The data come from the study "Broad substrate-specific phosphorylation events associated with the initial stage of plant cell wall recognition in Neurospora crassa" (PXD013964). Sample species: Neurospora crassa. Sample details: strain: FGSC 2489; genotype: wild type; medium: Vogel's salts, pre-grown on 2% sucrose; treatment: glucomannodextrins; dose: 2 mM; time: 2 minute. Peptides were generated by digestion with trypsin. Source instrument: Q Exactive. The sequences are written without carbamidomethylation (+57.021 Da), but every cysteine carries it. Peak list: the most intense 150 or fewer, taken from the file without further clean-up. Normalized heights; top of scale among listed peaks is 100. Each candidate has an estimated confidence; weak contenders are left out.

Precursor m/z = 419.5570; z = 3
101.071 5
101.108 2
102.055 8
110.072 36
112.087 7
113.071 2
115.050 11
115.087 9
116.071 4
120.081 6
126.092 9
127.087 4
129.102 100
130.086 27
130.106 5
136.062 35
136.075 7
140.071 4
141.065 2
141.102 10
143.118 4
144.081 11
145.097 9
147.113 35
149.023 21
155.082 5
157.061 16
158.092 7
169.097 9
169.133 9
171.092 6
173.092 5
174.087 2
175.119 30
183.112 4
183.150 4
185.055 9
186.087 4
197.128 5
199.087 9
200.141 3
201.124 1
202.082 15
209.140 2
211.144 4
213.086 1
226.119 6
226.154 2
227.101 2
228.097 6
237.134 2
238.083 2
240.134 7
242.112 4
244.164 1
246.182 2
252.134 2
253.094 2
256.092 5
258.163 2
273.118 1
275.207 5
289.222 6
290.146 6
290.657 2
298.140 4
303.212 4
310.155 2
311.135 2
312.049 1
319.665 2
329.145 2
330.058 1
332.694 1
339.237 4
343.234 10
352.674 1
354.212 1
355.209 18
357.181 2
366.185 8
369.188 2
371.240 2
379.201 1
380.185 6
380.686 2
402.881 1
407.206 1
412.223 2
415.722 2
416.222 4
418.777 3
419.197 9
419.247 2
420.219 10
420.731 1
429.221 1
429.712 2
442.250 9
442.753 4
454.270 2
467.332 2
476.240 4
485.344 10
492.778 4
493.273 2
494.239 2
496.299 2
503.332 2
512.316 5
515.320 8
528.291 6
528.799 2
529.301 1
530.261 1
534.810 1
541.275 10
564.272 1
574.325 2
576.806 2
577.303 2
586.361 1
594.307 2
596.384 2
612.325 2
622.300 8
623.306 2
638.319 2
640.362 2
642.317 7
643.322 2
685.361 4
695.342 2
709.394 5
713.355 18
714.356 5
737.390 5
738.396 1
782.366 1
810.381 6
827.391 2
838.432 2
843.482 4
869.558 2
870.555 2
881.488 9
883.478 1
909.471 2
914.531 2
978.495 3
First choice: SNATSRPAEPVK
Match confidence: 99%
Formula: C52H89N17O19; Calculated monoisotopic mass: 1255.6521 Da; Precursor mass error: -2.3 ppm; Bonds covered: 7 of 11; Protein: Glycerophosphocholine phosphodiesterase Gde1 (NCU01747, Q1K5R7); Protein positions: 631-642; Organism: Neurospora crassa; Measured neutral mass: 1255.649 Da; Order not fixed by the main ion series: S1-N2, S5-R6, P7-E9
Peak identities: immonium K 101.108; immonium E 102.055; immonium R-NH3 112.087; y1-H2O 129.102; y1-NH3 130.086; y1-H2O+i 130.106; y1 147.113; a2 174.087; b2-NH3 185.055; b2 202.082; y2 246.182; b3-NH3 256.092; b3 273.118; y3 343.234; y8^2 442.250; y8^2+i 442.753; y4-H2O 454.270; y9^2 492.778; y10^2 528.291; y11-NH3^2 576.806; y11-NH3^2+i 577.303; y6 640.362